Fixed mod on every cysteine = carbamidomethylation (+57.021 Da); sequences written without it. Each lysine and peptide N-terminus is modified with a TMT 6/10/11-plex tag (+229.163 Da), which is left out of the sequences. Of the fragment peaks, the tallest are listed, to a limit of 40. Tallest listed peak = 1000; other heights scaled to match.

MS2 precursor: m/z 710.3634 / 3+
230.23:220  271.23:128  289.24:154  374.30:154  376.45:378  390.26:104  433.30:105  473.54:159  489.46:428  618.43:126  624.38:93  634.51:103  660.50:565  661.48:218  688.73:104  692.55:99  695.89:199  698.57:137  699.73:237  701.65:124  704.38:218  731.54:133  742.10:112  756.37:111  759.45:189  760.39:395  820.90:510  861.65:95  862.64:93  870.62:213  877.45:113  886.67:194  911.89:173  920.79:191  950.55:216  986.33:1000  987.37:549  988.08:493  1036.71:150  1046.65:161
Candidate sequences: unassigned

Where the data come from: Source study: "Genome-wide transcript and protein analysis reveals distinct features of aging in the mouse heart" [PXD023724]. Sample from Mus musculus. Cross-sectional aging study of hearts from genetically diverse Diversity Outbred mice at 6, 12 and 18 months of age, combining transcriptome and TMT proteome data to find age-related changes and genetic loci modulating them. Ten mice of mixed age and sex were labelled per TMT 10-plex batch, and each batch was fractionated. Conditions of this sample: strain: Diversity Outbred; material: heart; mixed in run: 10 mice of ages 6, 12 and 18 months, both sexes. Digestion protease: trypsin. The instrument in this experiment was Orbitrap Fusion; ions were fragmented by CID. Fragments were measured at unit resolution, so match them within 0.5 m/z.